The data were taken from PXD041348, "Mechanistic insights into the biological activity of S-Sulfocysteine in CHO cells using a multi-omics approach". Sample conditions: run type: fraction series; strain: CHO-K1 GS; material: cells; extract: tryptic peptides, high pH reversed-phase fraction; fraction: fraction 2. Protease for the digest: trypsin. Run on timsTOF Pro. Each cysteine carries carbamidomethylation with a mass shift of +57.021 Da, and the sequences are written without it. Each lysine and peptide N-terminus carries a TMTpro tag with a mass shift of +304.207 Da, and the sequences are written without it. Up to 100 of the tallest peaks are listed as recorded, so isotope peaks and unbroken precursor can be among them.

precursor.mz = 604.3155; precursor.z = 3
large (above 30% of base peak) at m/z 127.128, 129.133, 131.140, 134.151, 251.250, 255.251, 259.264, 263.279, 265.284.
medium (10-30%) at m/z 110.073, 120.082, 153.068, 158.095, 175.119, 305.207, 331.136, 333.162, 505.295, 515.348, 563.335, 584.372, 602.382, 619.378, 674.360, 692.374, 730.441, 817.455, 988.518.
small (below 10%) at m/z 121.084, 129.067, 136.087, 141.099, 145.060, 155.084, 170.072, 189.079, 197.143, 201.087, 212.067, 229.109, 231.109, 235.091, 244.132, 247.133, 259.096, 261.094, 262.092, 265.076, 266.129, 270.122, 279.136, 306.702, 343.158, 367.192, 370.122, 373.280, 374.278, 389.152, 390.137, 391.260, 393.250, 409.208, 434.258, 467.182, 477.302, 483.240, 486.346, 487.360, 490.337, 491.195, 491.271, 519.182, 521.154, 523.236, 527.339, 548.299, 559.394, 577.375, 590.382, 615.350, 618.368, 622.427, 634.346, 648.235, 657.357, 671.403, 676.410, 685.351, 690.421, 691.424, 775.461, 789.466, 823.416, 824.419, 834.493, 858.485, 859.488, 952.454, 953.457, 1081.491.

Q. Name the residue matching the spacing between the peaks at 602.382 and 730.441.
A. Spacing 128.059 -> glutamine (Q), residue mass 128.059.

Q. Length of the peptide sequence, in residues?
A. It has 12 residues.

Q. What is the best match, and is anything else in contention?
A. PISQEEMEFIQR, 99%

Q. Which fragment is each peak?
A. 175.119 is y1 | 563.335 is y4 | 692.374 is y5 | 823.416 is y6 | 952.454 is y7 | 1081.491 is y8 | 515.348 is b2 | 602.382 is b3 | 730.441 is b4 | 988.518 is b6 | 158.095 is y1-NH3 | 674.360 is y5-H2O | 584.372 is b3-H2O | 374.278 is a1 | 487.360 is a2 | 120.082 is imm F | 127.128 is tag reporter | 129.133 is tag reporter | 131.140 is tag reporter | 134.151 is tag reporter | 121.084 is imm F M+1 | 824.419 is y6 M+1 | 953.457 is y7 M+1

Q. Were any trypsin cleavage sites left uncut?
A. No, none.

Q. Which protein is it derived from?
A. 28S ribosomal protein S36, mitochondrial (Kgd4, A0A8C2MFV4), residues 88 to 99.

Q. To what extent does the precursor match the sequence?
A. Calculated m/z: 604.3158; error: -0.5 ppm.

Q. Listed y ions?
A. y1, y4, y5, y6, y7 and y8.